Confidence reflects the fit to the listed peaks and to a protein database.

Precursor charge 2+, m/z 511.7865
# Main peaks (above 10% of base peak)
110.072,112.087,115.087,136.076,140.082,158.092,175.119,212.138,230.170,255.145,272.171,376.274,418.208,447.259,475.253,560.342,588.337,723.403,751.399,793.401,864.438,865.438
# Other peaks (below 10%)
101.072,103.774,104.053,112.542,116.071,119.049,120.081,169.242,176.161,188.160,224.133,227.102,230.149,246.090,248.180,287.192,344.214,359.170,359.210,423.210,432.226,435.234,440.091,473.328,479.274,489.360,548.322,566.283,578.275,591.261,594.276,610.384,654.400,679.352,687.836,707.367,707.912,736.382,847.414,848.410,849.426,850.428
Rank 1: (tmt)-GGMLYPR, 99%
Monoisotopic mass: 1021.5582 Da; Share of listed intensity explained: 62%; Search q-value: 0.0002; Order taken from the database: none
Peak assignments:
588.337 b4
255.145 y2-NH3
136.076 imm Y
475.253 b3
751.399 b5
230.170 whole tag
175.119 y1
560.342 a4
272.171 y2
723.403 a5
158.092 y1-NH3
112.087 imm R-NH3
447.259 a3
418.208 y3-NH3
344.214 b2
287.192 b1
435.234 y3
736.382 y6
104.053 imm M
679.352 y5
548.322 y4

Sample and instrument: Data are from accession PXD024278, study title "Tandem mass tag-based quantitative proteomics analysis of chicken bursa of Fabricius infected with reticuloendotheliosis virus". Organism of origin: Gallus gallus. Proteolysis: trypsin. For these measurements the instrument was Q Exactive Plus and fragmentation was done by HCD.